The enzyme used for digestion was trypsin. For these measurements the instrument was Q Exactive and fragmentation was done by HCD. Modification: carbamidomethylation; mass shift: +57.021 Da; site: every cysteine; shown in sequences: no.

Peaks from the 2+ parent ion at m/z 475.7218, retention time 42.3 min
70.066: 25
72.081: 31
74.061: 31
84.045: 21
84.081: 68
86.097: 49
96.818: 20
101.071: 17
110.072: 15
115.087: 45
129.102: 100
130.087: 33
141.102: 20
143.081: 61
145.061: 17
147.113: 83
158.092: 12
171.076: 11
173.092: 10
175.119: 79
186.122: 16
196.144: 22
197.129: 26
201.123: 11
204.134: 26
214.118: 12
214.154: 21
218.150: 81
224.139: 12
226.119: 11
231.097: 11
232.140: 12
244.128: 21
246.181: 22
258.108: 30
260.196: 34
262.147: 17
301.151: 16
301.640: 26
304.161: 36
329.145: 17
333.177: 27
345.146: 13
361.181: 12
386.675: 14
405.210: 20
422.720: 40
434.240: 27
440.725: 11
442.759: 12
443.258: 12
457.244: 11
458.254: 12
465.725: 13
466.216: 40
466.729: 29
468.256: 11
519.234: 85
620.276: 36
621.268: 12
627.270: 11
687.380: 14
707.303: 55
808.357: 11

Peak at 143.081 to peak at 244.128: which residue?
Here the gap is 101.047, a match for threonine (T) with its residue mass of 101.048.

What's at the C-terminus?
Arginine (R)

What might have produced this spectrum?
AATSTPSCR - 0.99

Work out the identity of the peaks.
y1 175.119
y4 519.234
y5 620.276
y6 707.303
y7 808.357
b2 143.081
b3 244.128
y1-17 158.092
y5-18^2 301.640
b3-18 226.119
a2 115.087
immonium P 70.066
immonium T 74.061

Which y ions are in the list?
y1, y4, y5, y6 and y7.